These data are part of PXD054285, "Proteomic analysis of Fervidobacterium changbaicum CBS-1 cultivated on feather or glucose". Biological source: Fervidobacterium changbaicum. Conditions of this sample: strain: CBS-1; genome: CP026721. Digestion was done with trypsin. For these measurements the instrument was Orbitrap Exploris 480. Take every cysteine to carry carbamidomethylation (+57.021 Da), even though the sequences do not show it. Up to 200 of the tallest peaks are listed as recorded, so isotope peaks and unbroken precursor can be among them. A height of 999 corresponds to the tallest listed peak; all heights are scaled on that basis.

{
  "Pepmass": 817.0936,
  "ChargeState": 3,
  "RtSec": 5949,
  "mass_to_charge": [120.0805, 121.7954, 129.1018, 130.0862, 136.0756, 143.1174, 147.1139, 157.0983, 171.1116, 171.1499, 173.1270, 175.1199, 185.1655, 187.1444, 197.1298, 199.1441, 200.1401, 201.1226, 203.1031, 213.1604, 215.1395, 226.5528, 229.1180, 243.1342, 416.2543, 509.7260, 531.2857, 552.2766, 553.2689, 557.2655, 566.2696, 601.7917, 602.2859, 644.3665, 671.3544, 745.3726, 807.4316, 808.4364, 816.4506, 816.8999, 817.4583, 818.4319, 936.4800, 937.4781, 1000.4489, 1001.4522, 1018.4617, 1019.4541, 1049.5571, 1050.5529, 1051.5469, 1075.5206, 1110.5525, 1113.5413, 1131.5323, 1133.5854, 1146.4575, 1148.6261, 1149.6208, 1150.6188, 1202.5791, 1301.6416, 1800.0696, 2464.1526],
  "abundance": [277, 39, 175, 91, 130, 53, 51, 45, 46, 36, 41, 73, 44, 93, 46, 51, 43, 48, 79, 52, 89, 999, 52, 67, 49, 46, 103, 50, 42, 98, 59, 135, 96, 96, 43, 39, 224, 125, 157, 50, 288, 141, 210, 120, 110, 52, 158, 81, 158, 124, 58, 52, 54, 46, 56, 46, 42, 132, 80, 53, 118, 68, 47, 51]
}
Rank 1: AMLEKGDADSIAVVLEYLDQLR
Reliability: very strong
Calculated mass: 2448.2570 Da; Matched intensity: 50%; Neutral mass: 2448.259 Da; Order not fixed by the main ion series: A1-S10, Q20-L21
Annotated peaks: 807.4316 [y(6)] | 936.4800 [y(7)] | 1049.5571 [y(8)] | 1018.4617 [b(10)] | 601.7917 [b(12)^2+] | 1148.6261 [y(9)] | 136.0756 [imm. Y] | 808.4364 [y(6) iso1] | 1050.5529 [y(8) iso1] | 937.4781 [y(7) iso1] | 1202.5791 [b(12)] | 1000.4489 [b(10)-H2O] | 531.2857 [y(4)] | 557.2655 [b(11)-H2O^2+] | 644.3665 [y(5)] | 215.1395 [internal LE-CO] | 1149.6208 [y(9) iso1] | 175.1199 [y(1)] | 1301.6416 [b(13)] | 243.1342 [internal LE] | 566.2696 [b(11)^2+] | 1051.5469 [y(8) iso2] | 1131.5323 [b(11)] | 143.1174 [internal AV-CO] | 1150.6188 [y(9) iso2] | 1001.4522 [b(10)-H2O iso1] | 213.1604 [internal VL] | 229.1180 [internal LD] | 199.1441 [internal VV] | 416.2543 [y(3)] | 201.1226 [internal SI] | 171.1116 [internal AV] | 509.7260 [b(10)^2+] | 1113.5413 [b(11)-H2O] | 185.1655 [internal VL-CO] | 173.1270 [internal SI-CO] | 171.1499 [internal VV-CO]